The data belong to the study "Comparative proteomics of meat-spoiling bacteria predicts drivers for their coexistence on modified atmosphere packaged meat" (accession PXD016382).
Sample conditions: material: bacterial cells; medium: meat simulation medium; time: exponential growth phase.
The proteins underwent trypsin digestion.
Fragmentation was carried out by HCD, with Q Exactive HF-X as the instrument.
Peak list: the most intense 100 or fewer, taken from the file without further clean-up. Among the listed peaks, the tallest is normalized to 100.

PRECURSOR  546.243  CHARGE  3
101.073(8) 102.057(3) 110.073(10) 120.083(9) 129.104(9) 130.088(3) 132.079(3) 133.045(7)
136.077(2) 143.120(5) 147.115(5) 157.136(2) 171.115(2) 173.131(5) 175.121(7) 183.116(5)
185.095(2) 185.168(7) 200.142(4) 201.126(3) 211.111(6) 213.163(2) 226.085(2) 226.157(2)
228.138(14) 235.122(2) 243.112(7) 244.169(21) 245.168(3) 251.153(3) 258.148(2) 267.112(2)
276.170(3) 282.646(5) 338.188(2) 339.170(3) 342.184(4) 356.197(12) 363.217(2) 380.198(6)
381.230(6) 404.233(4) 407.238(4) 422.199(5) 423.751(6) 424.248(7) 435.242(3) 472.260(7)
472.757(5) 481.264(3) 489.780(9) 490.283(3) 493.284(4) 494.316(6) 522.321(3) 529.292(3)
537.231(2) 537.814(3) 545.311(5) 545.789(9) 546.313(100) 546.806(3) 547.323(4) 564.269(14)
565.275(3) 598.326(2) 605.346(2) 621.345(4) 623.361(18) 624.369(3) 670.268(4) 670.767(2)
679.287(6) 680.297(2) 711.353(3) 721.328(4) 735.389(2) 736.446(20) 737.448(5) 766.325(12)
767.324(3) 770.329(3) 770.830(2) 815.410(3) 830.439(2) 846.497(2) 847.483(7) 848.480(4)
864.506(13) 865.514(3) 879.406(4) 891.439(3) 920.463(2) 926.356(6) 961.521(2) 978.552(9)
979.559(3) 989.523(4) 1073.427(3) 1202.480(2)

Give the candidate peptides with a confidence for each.
PSIHEFC(cam)SDC(cam)QTR
Match confidence: almost certain

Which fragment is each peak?
175.121 [y1+], 276.170 [y2+], 404.233 [y3+], 564.269 [y4+], 679.287 [y5+], 766.325 [y6+], 926.356 [y7+], 1073.427 [y8+], 1202.480 [y9+], 670.268 [y10++], 770.329 [y12++], 185.095 [b2+], 435.242 [b4+], 282.646 [b5++], 711.353 [b6+], 537.231 [b9++], 338.188 [int(SIH)], 380.198 [int(IHE)], 101.073 [immonium Q], 102.057 [immonium E], 110.073 [immonium H], 120.083 [immonium F], 133.045 [immonium C(cam)], 565.275 [y4+ isotope], 670.767 [y10++ isotope], 767.324 [y6+ isotope], 770.830 [y12++ isotope]

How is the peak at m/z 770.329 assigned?
m/z 770.329 is labelled y12++, which refers to the last 12 residues (SIHEFCSDCQTR), charge 2+.

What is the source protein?
Histidine--tRNA ligase (hisS, A0A1D2L7L8, Brochothrix thermosphacta), residues 186 to 198.

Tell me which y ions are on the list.
y1, y2, y3, y4, y5, y6, y7, y8, y9, y10 and y12.

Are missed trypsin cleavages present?
No site was missed.